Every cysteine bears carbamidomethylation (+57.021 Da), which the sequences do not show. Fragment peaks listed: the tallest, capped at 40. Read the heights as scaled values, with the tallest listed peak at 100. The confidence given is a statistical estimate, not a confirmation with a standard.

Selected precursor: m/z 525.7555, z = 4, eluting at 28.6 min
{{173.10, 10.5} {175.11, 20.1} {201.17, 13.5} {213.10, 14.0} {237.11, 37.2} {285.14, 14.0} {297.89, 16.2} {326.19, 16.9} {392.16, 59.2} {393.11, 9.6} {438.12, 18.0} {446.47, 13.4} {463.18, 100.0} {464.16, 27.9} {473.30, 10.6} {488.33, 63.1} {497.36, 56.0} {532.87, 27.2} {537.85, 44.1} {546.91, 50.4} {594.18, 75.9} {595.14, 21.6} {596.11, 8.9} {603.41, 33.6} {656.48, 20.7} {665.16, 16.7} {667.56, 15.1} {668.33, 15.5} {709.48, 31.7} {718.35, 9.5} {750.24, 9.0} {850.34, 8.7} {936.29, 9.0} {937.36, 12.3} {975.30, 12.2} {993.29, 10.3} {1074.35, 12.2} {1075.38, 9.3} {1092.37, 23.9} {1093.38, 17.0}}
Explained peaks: 175.11 (y1 +R), 392.16 (y3 +GC), 463.18 (y4 +A), 594.18 (y5 +M), 297.89 (y5^2), 665.16 (y6 +A), 285.14 (b2 +FH), 497.36 (b8^2), 1092.37 (b9 +V), 546.91 (b9^2), 603.41 (b10^2 +I), 668.33 (b11^2 +E), 718.35 (b12^2 +T), 537.85 (b9-H2O^2), 709.48 (b12-H2O^2), 393.11 (y3 iso1), 464.16 (y4 iso1), 595.14 (y5 iso1), 1093.38 (b9 iso1)
Matches:
1) FHIDHLETVIETAMAGCR (near certain, 99%)
Chemical formula: C90H142N26O28S2 | Error: +0.0 ppm | Bonds covered: 10 of 17 | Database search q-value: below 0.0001 | From protein: FI07225p (Ski6, Q9VK19) | Residues: 202-219 | Residues whose order the peaks leave open: F1-H2, I3-T8, G16-C17

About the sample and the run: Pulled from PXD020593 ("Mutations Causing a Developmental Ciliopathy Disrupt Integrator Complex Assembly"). Organisms in this study: Drosophila melanogaster and Homo sapiens. The study identifies INTS13 germline variants in families with an oral-facial-digital ciliopathy and tests how they affect Integrator complex assembly. These runs are affinity pull-downs from nuclear extracts of S2 cells expressing tagged wild-type INTS13, the two patient-derived INTS13 variants, or INTS15, compared with control pull-downs, to identify co-purifying Integrator subunits. Sample details: strain: S2. Digestion of the proteins employed trypsin. MS instrument: Orbitrap Fusion. Expect fragment mass errors of up to 0.5 m/z.